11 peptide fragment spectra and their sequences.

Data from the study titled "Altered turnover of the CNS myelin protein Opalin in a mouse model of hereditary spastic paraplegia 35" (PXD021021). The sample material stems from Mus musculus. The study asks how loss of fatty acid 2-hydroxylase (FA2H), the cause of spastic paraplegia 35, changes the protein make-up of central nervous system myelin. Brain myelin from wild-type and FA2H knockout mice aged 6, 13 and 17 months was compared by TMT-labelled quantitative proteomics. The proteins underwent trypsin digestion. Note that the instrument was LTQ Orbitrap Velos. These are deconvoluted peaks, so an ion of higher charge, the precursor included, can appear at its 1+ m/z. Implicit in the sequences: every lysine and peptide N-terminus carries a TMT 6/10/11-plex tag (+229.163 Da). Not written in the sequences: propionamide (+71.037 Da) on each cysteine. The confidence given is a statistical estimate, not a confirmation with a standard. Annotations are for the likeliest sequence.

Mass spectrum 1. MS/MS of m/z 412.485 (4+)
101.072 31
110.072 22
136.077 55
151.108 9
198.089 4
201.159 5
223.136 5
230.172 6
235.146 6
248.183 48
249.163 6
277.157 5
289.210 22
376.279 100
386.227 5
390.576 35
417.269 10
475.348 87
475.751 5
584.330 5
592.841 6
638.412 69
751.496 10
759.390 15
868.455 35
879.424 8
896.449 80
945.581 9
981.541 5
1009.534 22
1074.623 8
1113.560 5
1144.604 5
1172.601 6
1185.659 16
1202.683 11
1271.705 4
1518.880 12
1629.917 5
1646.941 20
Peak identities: 101.07 immonium Q, 230.17 tag ion, 289.21 a1, 376.28 y1, 417.27 a2, 475.35 y2, 592.84 y8-18^2+, 945.58 y6, 1074.62 y7, 1144.60 a8, 1172.60 b8, 1185.66 y8-17, 1202.68 y8, 1646.94 precursor
ID: SQQERENAVK
Reliability: very strong
Chemical formula: C63[13C]8H121N19[15N]2O23
Matched intensity: 41%
Cleavages seen: 5 of 9
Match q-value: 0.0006
Protein match: Predicted gene 4884 (Gm4884, E9PVP9)
Organism: Mus musculus

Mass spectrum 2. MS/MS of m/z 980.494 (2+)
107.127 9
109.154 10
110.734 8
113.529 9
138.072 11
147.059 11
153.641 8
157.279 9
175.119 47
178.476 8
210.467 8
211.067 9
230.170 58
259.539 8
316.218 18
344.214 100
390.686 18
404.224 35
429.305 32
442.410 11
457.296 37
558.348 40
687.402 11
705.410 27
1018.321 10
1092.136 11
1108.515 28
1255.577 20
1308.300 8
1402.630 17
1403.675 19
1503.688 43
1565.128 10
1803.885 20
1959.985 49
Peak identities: 175.12 y1, 230.17 tag ion, 316.22 a1, 344.21 b1, 404.22 y4, 429.31 a2, 457.30 b2, 558.35 b3, 687.40 b4-18, 705.41 b4, 1108.52 y10, 1255.58 y11, 1402.63 y12, 1503.69 y13, 1959.99 precursor
ID: NITFFSTNCVEGTAR
Reliability: very strong
Chemical formula: C82[13C]4H135N22[15N]O27S
Matched intensity: 72%
Cleavages seen: 7 of 14
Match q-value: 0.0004
Protein match: Sodium/potassium-transporting ATPase subunit alpha-3 (Atp1a3, Q6PIC6)
Organism: Mus musculus

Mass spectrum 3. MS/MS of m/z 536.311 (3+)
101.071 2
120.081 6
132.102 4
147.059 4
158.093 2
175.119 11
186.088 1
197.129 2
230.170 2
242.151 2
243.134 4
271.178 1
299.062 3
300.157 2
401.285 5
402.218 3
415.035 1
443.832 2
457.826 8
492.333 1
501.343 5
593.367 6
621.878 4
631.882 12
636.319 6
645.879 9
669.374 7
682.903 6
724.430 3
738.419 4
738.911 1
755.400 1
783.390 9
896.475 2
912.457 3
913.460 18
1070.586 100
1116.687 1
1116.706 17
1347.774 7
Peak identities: 101.07 immonium Q, 132.10 y1, 230.17 tag ion, 242.15 y2-18, 243.13 y2-17, 300.16 y3-17, 401.29 b3^2+, 457.83 b4^2+, 492.33 b5-18^2+, 501.34 b5^2+, 645.88 b7^2+, 738.42 b9^2+, 1116.71 b6, 1347.77 b8
ID: KITISDCGQL
Reliability: very strong
Chemical formula: C64[13C]8H125N15[15N]2O21S
Matched intensity: 25%
Cleavages seen: 7 of 9
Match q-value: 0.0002
Protein match: Peptidyl-prolyl cis-trans isomerase A (Ppia, P17742)
Organism: Mus musculus

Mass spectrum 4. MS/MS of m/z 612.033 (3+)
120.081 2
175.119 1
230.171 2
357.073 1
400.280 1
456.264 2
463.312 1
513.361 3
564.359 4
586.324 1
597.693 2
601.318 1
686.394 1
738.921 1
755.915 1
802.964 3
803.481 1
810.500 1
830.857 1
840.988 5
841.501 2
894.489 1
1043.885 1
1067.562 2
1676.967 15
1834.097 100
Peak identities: 120.08 immonium F, 230.17 tag ion, 400.28 b2, 456.26 b6^2+, 463.31 y2, 564.36 y3, 686.39 b10^2+, 810.50 y5, 894.49 b6-17, 1834.10 precursor
ID: AVPREELFVTSK
Reliability: strong
Chemical formula: C78[13C]8H142N18[15N]2O23
Matched intensity: 74%
Cleavages seen: 5 of 11
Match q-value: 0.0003

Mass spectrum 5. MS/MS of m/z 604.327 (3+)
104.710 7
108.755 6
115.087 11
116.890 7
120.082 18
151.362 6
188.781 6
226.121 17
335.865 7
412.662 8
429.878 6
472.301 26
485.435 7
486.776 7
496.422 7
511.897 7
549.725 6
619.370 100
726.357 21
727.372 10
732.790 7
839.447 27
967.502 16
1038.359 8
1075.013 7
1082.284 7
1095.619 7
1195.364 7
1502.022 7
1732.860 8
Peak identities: 120.08 immonium F, 226.12 internal PQ, 472.30 b2, 619.37 b3, 726.36 y5, 839.45 y6, 967.50 y7
ID: ELFPQQLEQFFR
Reliability: strong
Chemical formula: C83[13C]4H128N19[15N]O22
Matched intensity: 58%
Cleavages seen: 5 of 11
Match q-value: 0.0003
Protein match: Carbonic anhydrase 14 (Ca14, Q9WVT6)
Organism: Mus musculus

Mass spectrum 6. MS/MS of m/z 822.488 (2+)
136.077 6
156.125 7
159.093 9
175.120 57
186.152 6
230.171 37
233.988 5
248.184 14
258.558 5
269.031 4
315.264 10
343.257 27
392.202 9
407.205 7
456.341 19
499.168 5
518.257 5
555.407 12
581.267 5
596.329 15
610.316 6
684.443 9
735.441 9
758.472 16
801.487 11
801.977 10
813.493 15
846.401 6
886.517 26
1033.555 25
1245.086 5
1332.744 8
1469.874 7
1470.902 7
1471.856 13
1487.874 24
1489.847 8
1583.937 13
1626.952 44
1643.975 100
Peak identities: 175.12 y1, 230.17 tag ion, 315.26 a1, 343.26 b1, 456.34 b2, 555.41 b3, 684.44 b4, 735.44 b11^2+, 758.47 y6, 813.49 precursor-18^2+, 886.52 b6, 1469.87 b11, 1643.98 precursor
ID: LLVESDINSIRR
Reliability: strong
Chemical formula: C68[13C]4H127N20[15N]O22
Matched intensity: 55%
Cleavages seen: 6 of 11
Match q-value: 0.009

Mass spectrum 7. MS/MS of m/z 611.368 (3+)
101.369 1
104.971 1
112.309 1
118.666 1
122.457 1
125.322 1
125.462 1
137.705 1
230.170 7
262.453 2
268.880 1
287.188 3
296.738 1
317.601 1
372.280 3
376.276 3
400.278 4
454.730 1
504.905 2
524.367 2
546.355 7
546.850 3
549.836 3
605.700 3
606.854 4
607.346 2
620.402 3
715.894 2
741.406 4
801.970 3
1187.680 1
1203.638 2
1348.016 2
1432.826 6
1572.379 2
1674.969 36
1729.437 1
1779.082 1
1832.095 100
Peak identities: 230.17 tag ion, 287.19 b1, 372.28 a2, 376.28 y1, 400.28 b2, 546.36 y5^2+, 549.84 b6^2+, 605.70 precursor-17^3+, 606.85 b7^2+, 620.40 y3, 741.41 b5, 1432.83 y8, 1832.10 precursor
ID: GIPEDKNPFK
Reliability: very strong
Chemical formula: C76[13C]12H141N16[15N]3O22
Matched intensity: 66%
Cleavages seen: 6 of 9
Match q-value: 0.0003

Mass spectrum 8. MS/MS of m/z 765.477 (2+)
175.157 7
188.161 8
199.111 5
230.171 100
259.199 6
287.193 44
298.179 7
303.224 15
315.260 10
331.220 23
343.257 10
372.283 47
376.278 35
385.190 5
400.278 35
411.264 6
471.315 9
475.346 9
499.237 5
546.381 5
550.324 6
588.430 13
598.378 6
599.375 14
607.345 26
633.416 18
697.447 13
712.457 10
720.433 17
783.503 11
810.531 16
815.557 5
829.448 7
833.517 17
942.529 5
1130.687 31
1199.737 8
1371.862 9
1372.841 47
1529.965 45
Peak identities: 199.11 internal PT, 230.17 tag ion, 259.20 a1, 287.19 b1, 298.18 internal PTV, 372.28 a2, 376.28 y1, 400.28 b2, 411.26 internal IPTV, 550.32 y2, 598.38 b4, 607.35 y3, 697.45 b5, 720.43 y4, 810.53 b6, 833.52 y5, 1130.69 y8, 1529.97 precursor
ID: GIPTVLIGCK
Reliability: very strong
Chemical formula: C64[13C]8H126N14[15N]2O17S
Matched intensity: 65%
Cleavages seen: 8 of 9
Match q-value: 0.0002
Protein match: Rho-related GTP-binding protein RhoF (Rhof, Q8BYP3)
Organism: Mus musculus

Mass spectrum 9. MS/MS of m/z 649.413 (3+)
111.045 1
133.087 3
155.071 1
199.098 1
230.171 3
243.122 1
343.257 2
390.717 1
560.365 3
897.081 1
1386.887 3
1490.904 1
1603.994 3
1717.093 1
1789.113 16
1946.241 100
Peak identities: 230.17 tag ion, 343.26 b1, 560.37 y3, 1386.89 b10, 1490.90 y11, 1603.99 y12, 1946.24 precursor
ID: LLSASTGGLKPSK
Reliability: strong
Chemical formula: C79[13C]12H159N18[15N]3O24
Matched intensity: 81%
Cleavages seen: 3 of 12
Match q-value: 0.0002
Protein match: Cytospin-B (Specc1, Q5SXY1)
Organism: Mus musculus

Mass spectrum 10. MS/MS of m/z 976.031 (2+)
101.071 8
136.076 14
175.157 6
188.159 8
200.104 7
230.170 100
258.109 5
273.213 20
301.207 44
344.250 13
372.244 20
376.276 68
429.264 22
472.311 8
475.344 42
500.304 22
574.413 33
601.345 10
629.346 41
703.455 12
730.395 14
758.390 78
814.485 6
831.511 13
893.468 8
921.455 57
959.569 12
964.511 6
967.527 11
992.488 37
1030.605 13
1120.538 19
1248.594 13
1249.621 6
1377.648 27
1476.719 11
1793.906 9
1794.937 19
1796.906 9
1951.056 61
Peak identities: 101.07 immonium Q, 136.08 immonium Y, 200.10 internal AQ, 230.17 tag ion, 258.11 internal QE, 273.21 a1, 301.21 b1, 344.25 a2, 372.24 b2, 376.28 y1, 429.26 b3, 472.31 a4, 475.34 y2, 500.30 b4, 574.41 y3, 629.35 b5, 703.46 y4, 730.40 a6, 758.39 b6, 814.49 y5-17, 831.51 y5, 921.46 b7, 959.57 y6, 967.53 precursor-17^2+, 992.49 b8, 1030.61 y7, 1120.54 b9, 1248.59 b10, 1377.65 b11, 1476.72 b12, 1951.06 precursor
ID: AAGAEEYAQQEVVK
Reliability: very strong
Chemical formula: C80[13C]8H141N19[15N]2O28
Matched intensity: 91%
Cleavages seen: 13 of 13
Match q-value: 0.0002
Protein match: 2',3'-cyclic-nucleotide 3'-phosphodiesterase (Cnp, P16330)
Organism: Mus musculus

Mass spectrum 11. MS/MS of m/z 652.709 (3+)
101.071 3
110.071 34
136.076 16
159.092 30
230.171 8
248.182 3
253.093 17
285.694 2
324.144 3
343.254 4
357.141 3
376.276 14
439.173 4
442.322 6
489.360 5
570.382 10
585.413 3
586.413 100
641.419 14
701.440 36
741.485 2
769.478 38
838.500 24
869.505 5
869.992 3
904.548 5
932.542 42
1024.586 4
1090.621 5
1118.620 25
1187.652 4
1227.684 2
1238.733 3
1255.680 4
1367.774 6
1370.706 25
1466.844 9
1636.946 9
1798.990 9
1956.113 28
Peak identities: 101.07 immonium Q, 110.07 immonium H, 136.08 immonium Y, 159.09 immonium W, 230.17 tag ion, 253.09 internal HD, 324.14 internal WH, 343.25 b1, 376.28 y1, 439.17 internal WHD, 442.32 b2, 489.36 y2, 570.38 b3, 586.41 y3, 641.42 b4, 701.44 y4, 741.49 a5, 769.48 b5, 838.50 y5, 904.55 a6, 932.54 b6, 1024.59 y6, 1090.62 a7, 1118.62 b7, 1187.65 y7, 1227.68 a8, 1255.68 b8, 1370.71 b9, 1956.11 precursor
ID: LVQAQYWHDPIK
Reliability: very strong
Chemical formula: C87[13C]8H144N20[15N]2O22
Matched intensity: 91%
Cleavages seen: 11 of 11
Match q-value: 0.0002
Protein match: Palmitoyl-protein thioesterase 1 (Ppt1, O88531)
Organism: Mus musculus